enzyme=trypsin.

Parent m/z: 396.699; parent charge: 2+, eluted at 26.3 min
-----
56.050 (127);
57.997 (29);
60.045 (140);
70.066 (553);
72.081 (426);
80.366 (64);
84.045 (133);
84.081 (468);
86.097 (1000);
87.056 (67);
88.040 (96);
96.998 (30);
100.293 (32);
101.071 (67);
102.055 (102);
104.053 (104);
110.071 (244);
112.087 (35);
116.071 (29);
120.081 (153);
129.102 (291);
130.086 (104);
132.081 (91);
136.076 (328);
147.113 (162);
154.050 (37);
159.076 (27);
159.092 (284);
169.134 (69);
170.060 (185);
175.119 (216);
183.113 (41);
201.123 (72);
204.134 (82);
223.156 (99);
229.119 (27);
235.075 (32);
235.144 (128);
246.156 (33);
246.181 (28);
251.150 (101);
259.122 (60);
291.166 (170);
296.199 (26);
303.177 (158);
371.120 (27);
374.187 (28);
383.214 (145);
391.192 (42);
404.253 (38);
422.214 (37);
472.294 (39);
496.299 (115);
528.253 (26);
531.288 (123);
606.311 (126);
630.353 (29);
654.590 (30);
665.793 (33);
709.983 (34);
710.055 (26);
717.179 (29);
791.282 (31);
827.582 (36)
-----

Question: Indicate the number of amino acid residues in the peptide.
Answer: It contains 7 residues.

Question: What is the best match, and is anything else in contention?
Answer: WSDISGK
P(correct): 99%

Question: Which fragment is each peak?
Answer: S immonium (60.045), K-NH3 immonium (84.081), L/I immonium (86.097), D immonium (88.040), y1-H2O (129.102), y1-NH3 (130.086), y1 (147.113), W immonium (159.092), y2 (204.134), y3 (291.166), y4 (404.253), y6 (606.311)

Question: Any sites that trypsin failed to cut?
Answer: Zero missed sites.

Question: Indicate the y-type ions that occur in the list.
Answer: y1, y2, y3, y4 and y6.

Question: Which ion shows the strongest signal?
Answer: Assignment for m/z 86.097: L/I immonium, i.e. the immonium ion of leucine or isoleucine.